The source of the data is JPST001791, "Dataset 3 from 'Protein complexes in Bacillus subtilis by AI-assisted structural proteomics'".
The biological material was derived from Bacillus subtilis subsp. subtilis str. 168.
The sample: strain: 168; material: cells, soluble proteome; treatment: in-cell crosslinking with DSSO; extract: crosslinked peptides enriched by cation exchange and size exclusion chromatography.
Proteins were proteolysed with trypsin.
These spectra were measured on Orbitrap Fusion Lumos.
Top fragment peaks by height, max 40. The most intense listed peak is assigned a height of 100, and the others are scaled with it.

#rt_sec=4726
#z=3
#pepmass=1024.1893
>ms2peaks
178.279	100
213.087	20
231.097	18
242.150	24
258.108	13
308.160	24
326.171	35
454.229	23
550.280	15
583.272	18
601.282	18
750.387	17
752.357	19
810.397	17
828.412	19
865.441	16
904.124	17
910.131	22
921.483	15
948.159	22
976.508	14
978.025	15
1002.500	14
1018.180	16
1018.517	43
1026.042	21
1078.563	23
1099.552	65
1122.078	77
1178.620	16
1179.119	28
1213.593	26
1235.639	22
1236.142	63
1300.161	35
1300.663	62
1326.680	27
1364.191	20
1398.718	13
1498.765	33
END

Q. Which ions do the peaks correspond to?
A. 752.357 y7, 865.441 y8, 1002.500 y9, 1099.552 y10, 550.280 y10(2+), 1213.593 y11, 1326.680 y12, 1498.765 y14, 921.483 y17(2+), 978.025 y18(2+), 1078.563 y20(2+), 1122.078 y21(2+), 1178.620 y22(2+), 1235.639 y23(2+), 1300.161 y24(2+), 1364.191 y25(2+), 231.097 b2, 601.282 b5, 828.412 b7, 213.087 b2-H2O, 326.171 b3-H2O, 454.229 b4-H2O, 583.272 b5-H2O, 810.397 b7-H2O, 1018.180 prec-H2O(3+), 1018.517 prec-NH3(3+), 242.150 internal IQ, 258.108 internal QE, 1179.119 y22(2+) iso1, 1300.663 y24(2+) iso1

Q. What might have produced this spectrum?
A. ETIQENLSNSLMLVTALNPHIGYENAAK
Conf.: secure
Runners-up: none

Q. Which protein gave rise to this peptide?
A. Fumarate hydratase class II (fumC, P07343), residues 394 to 421.

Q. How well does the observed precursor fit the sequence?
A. The m/z calculates to 1024.1886, so the error is +0.6 ppm.